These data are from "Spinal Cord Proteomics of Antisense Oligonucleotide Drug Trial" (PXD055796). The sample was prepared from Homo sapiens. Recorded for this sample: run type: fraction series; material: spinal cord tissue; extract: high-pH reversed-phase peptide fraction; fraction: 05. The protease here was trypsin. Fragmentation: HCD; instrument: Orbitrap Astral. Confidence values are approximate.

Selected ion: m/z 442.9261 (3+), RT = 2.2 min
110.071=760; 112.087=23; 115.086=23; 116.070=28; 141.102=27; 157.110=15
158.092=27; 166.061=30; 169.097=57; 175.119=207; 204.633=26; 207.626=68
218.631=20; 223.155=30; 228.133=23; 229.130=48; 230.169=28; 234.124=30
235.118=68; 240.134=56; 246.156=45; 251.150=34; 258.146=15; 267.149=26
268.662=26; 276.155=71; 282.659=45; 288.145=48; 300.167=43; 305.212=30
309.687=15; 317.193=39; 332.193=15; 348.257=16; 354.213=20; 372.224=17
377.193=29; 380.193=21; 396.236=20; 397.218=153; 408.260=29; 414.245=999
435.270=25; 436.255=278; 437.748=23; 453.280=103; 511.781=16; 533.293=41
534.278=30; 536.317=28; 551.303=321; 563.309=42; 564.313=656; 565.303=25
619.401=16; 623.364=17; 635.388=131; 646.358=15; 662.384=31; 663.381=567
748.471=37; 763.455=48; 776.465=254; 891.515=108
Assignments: 175.12: y1 +R, 246.16: y2 +A, 317.19: y3 +A, 414.25: y4 +P, 207.63: y4++, 551.30: y5 +H, 276.16: y5++, 763.46: y7 +VL, 891.52: y8 +Q, 436.26: b1 +[+304.2071]-M, 564.31: b2 +Q, 663.38: b3 +V, 776.47: b4 +L, 157.11: y1-H2O, 158.09: y1-NH3, 229.13: y2-NH3, 300.17: y3-NH3, 396.24: y4-H2O, 397.22: y4-NH3, 534.28: y5-NH3, 437.75: y8-NH3++, 646.36: b3-NH3, 408.26: a1, 536.32: a2, 635.39: a3, 748.47: a4, 141.10: PA-CO internal, 169.10: PA internal, 223.16: LH-CO internal, 228.13: QV internal, 235.12: HP internal, 240.13: PAA internal, 251.15: LH internal, 377.19: HPAA internal, 110.07: immonium H, 112.09: immonium R-NH3, 305.21: whole tag
Likeliest peptide: [+304.2071]-MQVLHPAAR - near certain
Mods: a TMTpro tag on the N-terminus
Formula: C52[13C]7H100N16[15N]2O14S
Calculated monoisotopic mass: 1325.7563 Da
Share of listed intensity explained: 88%
Protein: T-complex protein 1 subunit delta (CCT4, P50991)
Location: 81-89
Organism: Homo sapiens
Termini: one end was not made by the enzyme
Stretches of unproven order: none